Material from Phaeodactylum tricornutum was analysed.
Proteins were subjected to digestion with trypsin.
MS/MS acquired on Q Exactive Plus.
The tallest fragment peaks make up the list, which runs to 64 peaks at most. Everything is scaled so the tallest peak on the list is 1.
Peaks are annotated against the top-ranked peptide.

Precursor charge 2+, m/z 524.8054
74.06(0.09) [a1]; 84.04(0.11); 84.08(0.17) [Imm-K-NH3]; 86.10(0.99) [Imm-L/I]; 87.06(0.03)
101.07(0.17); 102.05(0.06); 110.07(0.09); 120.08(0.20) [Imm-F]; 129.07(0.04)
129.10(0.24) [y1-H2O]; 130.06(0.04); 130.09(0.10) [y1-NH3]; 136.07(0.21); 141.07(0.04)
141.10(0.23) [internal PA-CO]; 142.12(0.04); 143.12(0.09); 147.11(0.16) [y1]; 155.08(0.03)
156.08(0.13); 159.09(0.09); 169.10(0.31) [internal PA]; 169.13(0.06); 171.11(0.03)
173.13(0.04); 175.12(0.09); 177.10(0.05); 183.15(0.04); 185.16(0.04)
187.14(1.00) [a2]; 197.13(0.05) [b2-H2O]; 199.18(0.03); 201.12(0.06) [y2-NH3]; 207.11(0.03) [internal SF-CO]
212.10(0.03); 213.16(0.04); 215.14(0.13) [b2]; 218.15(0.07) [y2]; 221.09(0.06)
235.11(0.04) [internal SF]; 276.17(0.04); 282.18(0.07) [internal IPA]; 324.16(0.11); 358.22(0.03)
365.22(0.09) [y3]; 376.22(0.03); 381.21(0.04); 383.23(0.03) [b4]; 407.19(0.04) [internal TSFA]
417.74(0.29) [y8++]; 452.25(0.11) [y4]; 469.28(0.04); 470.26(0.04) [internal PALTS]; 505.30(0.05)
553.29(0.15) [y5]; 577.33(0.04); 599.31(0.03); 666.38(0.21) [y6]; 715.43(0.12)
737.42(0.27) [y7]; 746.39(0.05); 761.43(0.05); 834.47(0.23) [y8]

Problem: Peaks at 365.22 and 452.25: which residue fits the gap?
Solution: Observed difference: 87.03. Matching residue: serine (S). Residue mass: 87.03.

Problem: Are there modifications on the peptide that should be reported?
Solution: No modification to report.

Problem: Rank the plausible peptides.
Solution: TIPALTSFAK, probability 0.99

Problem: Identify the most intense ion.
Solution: The ion a2 accounts for m/z 187.14: the first 2 residues (TI), charge 1+, minus CO.

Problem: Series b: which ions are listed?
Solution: b2 and b4.

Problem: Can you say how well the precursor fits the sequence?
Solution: With a calculated m/z of 524.8055, the error comes to -0.2 ppm.